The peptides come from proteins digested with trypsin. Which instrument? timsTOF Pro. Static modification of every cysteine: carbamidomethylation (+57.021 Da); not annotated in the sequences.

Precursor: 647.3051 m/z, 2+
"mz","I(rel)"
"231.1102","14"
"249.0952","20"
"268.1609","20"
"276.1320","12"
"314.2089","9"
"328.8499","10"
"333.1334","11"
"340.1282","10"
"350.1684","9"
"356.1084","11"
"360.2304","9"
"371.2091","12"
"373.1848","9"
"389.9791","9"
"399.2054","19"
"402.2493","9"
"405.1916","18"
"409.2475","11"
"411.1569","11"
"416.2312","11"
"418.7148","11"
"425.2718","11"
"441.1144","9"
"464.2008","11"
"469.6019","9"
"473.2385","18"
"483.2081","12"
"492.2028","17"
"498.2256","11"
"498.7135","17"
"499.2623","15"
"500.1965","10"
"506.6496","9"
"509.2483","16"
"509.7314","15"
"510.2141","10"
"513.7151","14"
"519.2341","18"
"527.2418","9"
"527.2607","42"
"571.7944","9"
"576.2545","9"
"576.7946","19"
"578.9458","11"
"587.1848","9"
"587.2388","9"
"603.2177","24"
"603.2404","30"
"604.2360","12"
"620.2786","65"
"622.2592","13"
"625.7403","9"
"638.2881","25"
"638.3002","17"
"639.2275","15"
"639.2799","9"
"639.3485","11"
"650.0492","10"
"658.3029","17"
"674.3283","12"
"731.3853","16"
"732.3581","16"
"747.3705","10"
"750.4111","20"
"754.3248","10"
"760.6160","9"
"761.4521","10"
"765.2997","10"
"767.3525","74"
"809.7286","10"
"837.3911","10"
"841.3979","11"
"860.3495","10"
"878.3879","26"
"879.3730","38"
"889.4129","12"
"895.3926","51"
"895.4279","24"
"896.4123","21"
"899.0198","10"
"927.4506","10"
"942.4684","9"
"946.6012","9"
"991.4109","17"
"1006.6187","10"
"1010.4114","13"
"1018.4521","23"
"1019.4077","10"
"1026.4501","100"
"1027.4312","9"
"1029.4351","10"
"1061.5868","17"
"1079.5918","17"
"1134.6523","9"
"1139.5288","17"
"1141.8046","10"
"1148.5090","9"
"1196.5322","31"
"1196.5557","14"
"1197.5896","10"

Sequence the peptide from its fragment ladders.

The precursor ion at m/z 647.3051 carries charge 2+, so its neutral mass is 1292.596 Da.

Take water plus a proton (19.018) as the start and read the y series from the C-terminus:
y ion 405.1916: +386.1738 = a gap that this step does not resolve
y ion 519.2341: +114.0425 = N
y ion 620.2786: +101.0445 = T
y ion 767.3525: +147.0739 = F
y ion 895.4279: +128.0754 = Q
y ion 1026.4501: +131.0222 = M
y ion 1139.5288: +113.0787 = L/I
y ion 1196.5557: +57.0269 = G
The last y ion falls 97.05 short of MH+, which corresponds to P

b-ion ladder, read starting at the N-terminus, from a single proton (1.007):
b ion 268.1609: +267.1536 = a gap that this step does not resolve
b ion 399.2054: +131.0445 = M
b ion 527.2607: +128.0553 = Q
b ion 674.3283: +147.0676 = F
b ion 889.4129: +215.0846 = a gap that fits N + T, or Q + S (order open)
b ion 1018.4521: +129.0392 = E
Spacing between the final b ion and MH+ minus water: 257.14 = a gap that fits E + K, or R + T (order open)

Combined: PGLMQFTNE{257.14}. These steps give only the mass of each gap. Each L may be isoleucine.

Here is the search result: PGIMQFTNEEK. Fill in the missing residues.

257.14: EK, 257.138 by calculation
Its calculated mass is 1292.607 Da, and the precursor gives 1292.596.

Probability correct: 99%
Peak identities: 1026.45 y_8; 767.35 y_6; 620.28 y_5; 527.26 b_5; 878.39 y_7-NH3; 895.43 y_7; 1018.45 b_9; 268.16 b_3; 399.21 b_4; 519.23 y_4; 405.19 y_3; 638.30 precursor-H2O 2+; 492.20 int. FTNE; 1139.53 y_9; 509.25 b_5-H2O; 499.26 a_5; 1196.56 y_10; 674.33 b_6; 371.21 a_4; 889.41 b_8; 373.18 int. IMQ